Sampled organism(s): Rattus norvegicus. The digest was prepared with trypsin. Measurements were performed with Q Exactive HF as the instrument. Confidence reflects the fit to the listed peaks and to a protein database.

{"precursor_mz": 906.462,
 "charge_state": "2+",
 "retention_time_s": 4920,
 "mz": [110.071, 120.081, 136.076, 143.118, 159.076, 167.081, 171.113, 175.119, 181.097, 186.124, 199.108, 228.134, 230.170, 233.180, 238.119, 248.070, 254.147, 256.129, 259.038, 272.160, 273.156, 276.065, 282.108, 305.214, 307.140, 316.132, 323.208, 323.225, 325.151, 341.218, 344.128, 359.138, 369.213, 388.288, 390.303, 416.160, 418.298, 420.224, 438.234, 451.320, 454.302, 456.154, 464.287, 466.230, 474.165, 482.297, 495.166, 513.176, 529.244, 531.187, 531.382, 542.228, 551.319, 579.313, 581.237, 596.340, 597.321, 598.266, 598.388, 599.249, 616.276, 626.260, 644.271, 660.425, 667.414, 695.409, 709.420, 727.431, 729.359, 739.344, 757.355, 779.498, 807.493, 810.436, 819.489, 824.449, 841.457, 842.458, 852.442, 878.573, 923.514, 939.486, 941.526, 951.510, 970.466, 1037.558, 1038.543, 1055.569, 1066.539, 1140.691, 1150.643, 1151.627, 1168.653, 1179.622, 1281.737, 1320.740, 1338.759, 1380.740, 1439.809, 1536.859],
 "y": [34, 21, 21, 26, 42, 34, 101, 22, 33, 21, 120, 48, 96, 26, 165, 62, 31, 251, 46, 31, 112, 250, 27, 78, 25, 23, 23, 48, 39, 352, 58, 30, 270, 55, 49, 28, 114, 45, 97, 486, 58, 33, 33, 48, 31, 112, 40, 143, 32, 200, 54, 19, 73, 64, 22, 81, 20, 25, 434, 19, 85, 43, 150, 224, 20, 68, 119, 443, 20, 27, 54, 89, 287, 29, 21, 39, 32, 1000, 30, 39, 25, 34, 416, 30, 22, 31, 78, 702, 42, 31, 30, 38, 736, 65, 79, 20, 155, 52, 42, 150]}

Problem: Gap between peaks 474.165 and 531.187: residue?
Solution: The step is 57.022; glycine (G) has residue mass 57.021 and matches it.

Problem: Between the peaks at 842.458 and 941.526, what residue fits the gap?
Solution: The two peaks differ by 99.068; this matches valine (V), residue mass 99.068.

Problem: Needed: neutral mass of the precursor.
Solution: Neutral mass: 1810.909 Da; formula: (m/z − 1.00728) × 2.

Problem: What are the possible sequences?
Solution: DC[Carbamidomethyl]PTGILNVDEFK[TMTpro], probability 0.99

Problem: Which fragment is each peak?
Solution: 120.081 is Imm-F | 143.118 is int(GI-CO) | 159.076 is int(TG) | 171.113 is int(GI) | 181.097 is int(PT-H2O) | 199.108 is int(PT) | 228.134 is int(LN) | 238.119 is int(PTG-H2O) | 248.070 is a2 | 256.129 is int(PTG) | 272.160 is int(TGI) | 276.065 is b2 | 305.214 is cleaved tag | 341.218 is int(ILN) | 359.138 is int(C[Carbamidomethyl]PT) | 369.213 is int(PTGI) | 416.160 is int(C[Carbamidomethyl]PTG) | 451.320 is y1 | 456.154 is b4-H2O | 474.165 is b4 | 482.297 is int(PTGIL) | 513.176 is b5-H2O | 531.187 is b5 | 596.340 is int(PTGILN) | 598.388 is y2 | 616.276 is a6 | 626.260 is b6-H2O | 644.271 is b6 | 709.420 is y3-H2O | 727.431 is y3 | 729.359 is a7 | 739.344 is b7-H2O | 757.355 is b7 | 824.449 is y4-H2O | 842.458 is y4 | 923.514 is y5-H2O | 941.526 is y5 | 970.466 is b9 | 1037.558 is y6-H2O | 1038.543 is y6-NH3 | 1055.569 is y6 | 1150.643 is y7-H2O | 1151.627 is y7-NH3 | 1168.653 is y7 | 1281.737 is y8 | 1320.740 is y9-H2O | 1338.759 is y9 | 1439.809 is y10 | 1536.859 is y11

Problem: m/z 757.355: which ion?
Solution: At m/z 757.355: b7, corresponding to the first 7 residues (DCPTGIL), charge 1+.

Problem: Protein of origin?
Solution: Neuron-specific calcium-binding protein hippocalcin (Hpca, P84076), residues 37 to 49; the same sequence is also encoded elsewhere (other genes: 1).